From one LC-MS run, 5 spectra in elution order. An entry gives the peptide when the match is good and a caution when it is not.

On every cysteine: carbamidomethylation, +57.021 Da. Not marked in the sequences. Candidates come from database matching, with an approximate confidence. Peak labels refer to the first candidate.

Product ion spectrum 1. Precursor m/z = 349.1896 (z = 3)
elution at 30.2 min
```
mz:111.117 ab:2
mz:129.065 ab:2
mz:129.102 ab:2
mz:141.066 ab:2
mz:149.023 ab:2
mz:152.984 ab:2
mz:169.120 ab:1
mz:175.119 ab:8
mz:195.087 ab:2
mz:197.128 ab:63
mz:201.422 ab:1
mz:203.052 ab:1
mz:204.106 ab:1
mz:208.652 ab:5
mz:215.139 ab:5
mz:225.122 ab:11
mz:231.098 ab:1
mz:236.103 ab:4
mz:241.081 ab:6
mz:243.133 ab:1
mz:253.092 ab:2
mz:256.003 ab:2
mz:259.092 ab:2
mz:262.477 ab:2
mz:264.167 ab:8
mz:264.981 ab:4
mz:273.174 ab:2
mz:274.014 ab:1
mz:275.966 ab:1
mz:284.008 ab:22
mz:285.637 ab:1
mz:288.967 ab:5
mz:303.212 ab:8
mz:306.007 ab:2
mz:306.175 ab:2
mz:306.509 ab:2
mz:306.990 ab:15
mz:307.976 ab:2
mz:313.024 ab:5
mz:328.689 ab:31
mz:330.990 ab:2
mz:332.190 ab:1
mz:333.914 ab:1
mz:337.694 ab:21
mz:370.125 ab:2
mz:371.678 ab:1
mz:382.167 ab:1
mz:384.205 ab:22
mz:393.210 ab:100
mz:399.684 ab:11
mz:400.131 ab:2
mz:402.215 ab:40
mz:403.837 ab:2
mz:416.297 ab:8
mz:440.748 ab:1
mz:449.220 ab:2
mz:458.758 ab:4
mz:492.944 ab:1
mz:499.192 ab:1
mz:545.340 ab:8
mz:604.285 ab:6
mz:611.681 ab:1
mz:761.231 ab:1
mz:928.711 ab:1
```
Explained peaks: y1 (175.119) | y3^2 (208.652) | a2 (215.139) | b2-H2O (225.122) | EE-CO internal (231.098) | EE-H2O internal (241.081) | b2 (243.133) | EE internal (259.092) | y4-H2O^2 (264.167) | y4^2 (273.174) | y2 (303.212) | y7^3 (306.175) | y7^3 isotope (306.509) | y5-H2O^2 (328.689) | y5^2 (337.694) | y6-H2O^2 (393.210) | y6^2 (402.215) | y3 (416.297) | y7^2 (458.758) | y4 (545.340)
Peptide call: ELEEELKR
Probability: 0.80
Other contenders: ELEEELRK, probability 0.15
More than one sequence is compatible with the scan.

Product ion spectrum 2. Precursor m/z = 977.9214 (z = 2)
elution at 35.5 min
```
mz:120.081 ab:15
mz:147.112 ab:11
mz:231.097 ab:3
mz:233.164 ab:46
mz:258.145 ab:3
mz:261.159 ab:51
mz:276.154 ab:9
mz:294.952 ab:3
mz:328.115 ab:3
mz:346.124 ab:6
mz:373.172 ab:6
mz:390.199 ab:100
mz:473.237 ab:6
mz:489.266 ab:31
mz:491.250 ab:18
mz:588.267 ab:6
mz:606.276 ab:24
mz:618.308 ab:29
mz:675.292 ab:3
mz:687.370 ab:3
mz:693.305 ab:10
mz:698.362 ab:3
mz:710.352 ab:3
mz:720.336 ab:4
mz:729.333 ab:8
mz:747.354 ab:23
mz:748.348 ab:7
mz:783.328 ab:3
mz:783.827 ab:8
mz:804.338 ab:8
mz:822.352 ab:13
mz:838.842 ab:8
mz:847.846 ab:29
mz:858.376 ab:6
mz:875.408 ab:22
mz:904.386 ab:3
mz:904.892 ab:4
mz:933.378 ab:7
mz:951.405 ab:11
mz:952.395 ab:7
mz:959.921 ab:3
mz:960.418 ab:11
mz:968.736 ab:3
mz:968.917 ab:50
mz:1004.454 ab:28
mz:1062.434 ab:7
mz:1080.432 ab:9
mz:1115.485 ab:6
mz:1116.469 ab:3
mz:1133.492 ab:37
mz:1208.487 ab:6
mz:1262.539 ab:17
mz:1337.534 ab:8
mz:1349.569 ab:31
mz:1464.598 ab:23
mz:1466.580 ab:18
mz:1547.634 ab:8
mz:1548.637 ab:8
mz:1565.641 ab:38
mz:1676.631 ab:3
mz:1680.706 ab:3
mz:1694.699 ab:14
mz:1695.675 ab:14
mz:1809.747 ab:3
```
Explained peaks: immonium F (120.081) | y1 (147.112) | ET internal (231.097) | a2 (233.164) | y2-H2O (258.145) | b2 (261.159) | y2 (276.154) | ETD-H2O internal (328.115) | ETD internal (346.124) | y3-NH3 (373.172) | b3 (390.199) | b4-H2O (473.237) | y4 (489.266) | b4 (491.250) | b5-H2O (588.267) | b5 (606.276) | y5 (618.308) | y11^2 (675.292) | b6 (693.305) | y6-H2O (729.333) | y6 (747.354) | y13^2 (783.328) | b7-H2O (804.338) | b7 (822.352) | y14-H2O^2 (838.842) | y14^2 (847.846) | y7-NH3 (858.376) | y7 (875.408) | y15^2 (904.386) | y15^2 isotope (904.892) | b8-H2O (933.378) | b8 (951.405) | precursor-H2O^2 (968.917) | y8 (1004.454) | b9-H2O (1062.434) | b9 (1080.432) | y9-H2O (1115.485) | y9-NH3 (1116.469) | y9 (1133.492) | b10 (1208.487) | y10 (1262.539) | b11 (1337.534) | y11 (1349.569) | y12 (1464.598) | b12 (1466.580) | b13-H2O (1547.634) | b13-NH3 (1548.637) | b13 (1565.641) | y14 (1694.699)
Peptide call: FLETDSEEEQEEVNEK
Probability: 0.99
Backbone bonds with an ion: 15 of 15; Residues whose order the peaks leave open: none

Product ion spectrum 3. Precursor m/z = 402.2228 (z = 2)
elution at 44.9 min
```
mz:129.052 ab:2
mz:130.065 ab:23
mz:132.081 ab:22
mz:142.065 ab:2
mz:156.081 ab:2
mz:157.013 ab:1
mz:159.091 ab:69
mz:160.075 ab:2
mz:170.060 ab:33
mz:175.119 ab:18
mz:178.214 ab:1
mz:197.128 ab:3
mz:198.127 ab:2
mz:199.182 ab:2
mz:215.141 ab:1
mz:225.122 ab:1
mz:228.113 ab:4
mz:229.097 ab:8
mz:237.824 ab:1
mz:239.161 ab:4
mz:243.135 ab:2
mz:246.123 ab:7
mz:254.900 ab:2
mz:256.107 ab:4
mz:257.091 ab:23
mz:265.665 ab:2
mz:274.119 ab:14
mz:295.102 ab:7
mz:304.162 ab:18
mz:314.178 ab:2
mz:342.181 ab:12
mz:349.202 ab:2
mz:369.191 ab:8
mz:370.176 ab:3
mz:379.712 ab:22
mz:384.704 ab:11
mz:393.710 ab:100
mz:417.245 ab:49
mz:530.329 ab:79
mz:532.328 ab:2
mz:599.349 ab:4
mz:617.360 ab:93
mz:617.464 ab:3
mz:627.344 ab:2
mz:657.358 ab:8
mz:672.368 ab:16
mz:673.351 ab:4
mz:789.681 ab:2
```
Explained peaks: immonium W (159.091) | y1 (175.119) | IE-CO internal (215.141) | IE-H2O internal (225.122) | IE internal (243.135) | a2 (246.123) | b2-H2O (256.107) | y4^2 (265.665) | b2 (274.119) | y2 (304.162) | b3-H2O (369.191) | precursor-NH3^2 (393.710) | y3 (417.245) | y4 (530.329) | y5-H2O (599.349) | y5 (617.360)
Peptide call: WSLIER
Probability: 0.99
Backbone bonds with an ion: 5 of 5; Residues whose order the peaks leave open: none

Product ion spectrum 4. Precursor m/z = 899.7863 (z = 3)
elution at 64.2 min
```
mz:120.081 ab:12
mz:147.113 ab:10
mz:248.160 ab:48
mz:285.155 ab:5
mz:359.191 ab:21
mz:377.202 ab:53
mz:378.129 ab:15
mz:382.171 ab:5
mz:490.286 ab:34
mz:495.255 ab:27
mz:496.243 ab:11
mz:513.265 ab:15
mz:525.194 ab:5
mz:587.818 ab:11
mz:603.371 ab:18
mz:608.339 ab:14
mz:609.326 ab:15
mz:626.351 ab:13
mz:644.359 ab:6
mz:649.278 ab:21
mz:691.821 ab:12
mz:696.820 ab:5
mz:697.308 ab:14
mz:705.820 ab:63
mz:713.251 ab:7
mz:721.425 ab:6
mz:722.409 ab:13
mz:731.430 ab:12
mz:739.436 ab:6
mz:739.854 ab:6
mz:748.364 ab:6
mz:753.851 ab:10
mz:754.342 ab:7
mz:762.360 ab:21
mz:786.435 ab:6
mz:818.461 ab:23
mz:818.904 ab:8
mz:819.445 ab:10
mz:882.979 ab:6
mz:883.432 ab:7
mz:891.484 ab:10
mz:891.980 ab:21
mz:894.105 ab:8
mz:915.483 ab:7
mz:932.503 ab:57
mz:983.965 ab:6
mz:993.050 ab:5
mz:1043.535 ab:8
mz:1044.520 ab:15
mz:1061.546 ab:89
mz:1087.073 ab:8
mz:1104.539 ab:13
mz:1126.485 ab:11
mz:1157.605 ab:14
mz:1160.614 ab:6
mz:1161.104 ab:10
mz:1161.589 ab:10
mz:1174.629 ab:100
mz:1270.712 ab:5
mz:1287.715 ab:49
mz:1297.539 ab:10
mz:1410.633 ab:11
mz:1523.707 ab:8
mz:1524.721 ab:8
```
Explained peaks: immonium F (120.081) | y1 (147.113) | y2 (248.160) | GNL internal (285.155) | y3-H2O (359.191) | y3 (377.202) | b3 (378.129) | y4 (490.286) | b4 (525.194) | y10^2 (587.818) | y5 (603.371) | y11^2 (644.359) | b12^2 (649.278) | b13-H2O^2 (696.820) | b13-NH3^2 (697.308) | b13^2 (705.820) | y6 (731.430) | b14-NH3^2 (753.851) | b14^2 (762.360) | y14^2 (786.435) | y7 (818.461) | b15^2 (818.904) | b16^2 (883.432) | y16-H2O^2 (891.484) | y16-NH3^2 (891.980) | precursor-NH3^3 (894.105) | y8-NH3 (915.483) | y8 (932.503) | b18^2 (983.965) | y18^2 (993.050) | y9-H2O (1043.535) | y9-NH3 (1044.520) | y9 (1061.546) | y20^2 (1087.073) | b20^2 (1104.539) | b10 (1126.485) | y10-NH3 (1157.605) | y21^2 (1160.614) | y10 (1174.629) | y11 (1287.715) | b12 (1297.539) | b13 (1410.633) | b14 (1523.707) | b14 isotope (1524.721)
Peptide call: DDFFGMGKEVGNLLLENSQLLETK
Probability: 0.99
Backbone bonds with an ion: 16 of 23; Residues whose order the peaks leave open: D1-F3, G5-M6, G7-V10, G11-N12

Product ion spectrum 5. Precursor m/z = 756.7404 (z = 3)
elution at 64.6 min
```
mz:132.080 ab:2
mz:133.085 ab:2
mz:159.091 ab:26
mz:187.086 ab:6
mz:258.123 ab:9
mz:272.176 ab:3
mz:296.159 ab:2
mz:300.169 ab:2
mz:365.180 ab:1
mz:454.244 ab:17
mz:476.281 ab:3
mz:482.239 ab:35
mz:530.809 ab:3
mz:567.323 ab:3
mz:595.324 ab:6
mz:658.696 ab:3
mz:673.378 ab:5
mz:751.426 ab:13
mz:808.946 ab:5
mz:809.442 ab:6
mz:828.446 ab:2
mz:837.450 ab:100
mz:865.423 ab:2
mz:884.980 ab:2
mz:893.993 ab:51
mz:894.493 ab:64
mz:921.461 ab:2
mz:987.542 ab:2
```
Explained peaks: immonium W (159.091) | AW internal (258.123) | WI-CO internal (272.176) | b3 (296.159) | WI internal (300.169) | a4 (454.244) | y4 (476.281) | b4 (482.239) | y9^2 (530.809) | b5 (595.324) | y11^2 (673.378) | y13^2 (751.426) | y14^2 (808.946) | y14^2 isotope (809.442) | y15-H2O^2 (828.446) | y15^2 (837.450) | y16-H2O^2 (884.980) | y16^2 (893.993) | y16^2 isotope (894.493)
Peptide call: [-17.0265]-QLAWIGDGVWVSIRLDSTLR
Probability: 0.90
Backbone bonds with an ion: 8 of 19; Residues whose order the peaks leave open: Q1-A3, G8-V9, W10-V11, S12-D16, S17-R20

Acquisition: This sample is of Homo sapiens origin. The peptides result from digestion with trypsin. Frag. method: HCD.